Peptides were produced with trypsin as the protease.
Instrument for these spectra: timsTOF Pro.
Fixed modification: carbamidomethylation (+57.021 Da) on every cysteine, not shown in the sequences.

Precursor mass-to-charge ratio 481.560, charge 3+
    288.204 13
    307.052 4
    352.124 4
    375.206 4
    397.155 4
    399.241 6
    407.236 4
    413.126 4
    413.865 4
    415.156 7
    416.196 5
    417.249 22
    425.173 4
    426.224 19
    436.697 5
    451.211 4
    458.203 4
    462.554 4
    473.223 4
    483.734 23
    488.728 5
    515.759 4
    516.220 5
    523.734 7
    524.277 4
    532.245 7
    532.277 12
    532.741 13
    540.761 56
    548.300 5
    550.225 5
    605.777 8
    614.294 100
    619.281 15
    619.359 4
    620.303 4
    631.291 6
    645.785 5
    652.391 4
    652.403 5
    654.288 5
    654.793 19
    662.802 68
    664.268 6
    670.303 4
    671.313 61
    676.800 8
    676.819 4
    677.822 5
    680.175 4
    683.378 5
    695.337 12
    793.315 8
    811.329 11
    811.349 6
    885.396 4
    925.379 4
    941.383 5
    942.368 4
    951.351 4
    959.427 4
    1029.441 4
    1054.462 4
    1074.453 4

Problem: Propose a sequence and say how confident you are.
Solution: TNFNDRYDELR 99%

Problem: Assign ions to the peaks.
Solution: y2 = 288.204, y3-H2O = 399.241, y3 = 417.249, y6^2+ = 426.224, y7^2+ = 483.734, y8-NH3^2+ = 532.245, y4 = 532.277, y8^2+ = 540.761, DRYD internal = 550.225, y9-NH3^2+ = 605.777, y9^2+ = 614.294, y10-NH3^2+ = 662.802, y10^2+ = 671.313, y5 = 695.337

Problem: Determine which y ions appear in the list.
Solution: y2, y3, y4, y5, y6, y7, y8, y9 and y10.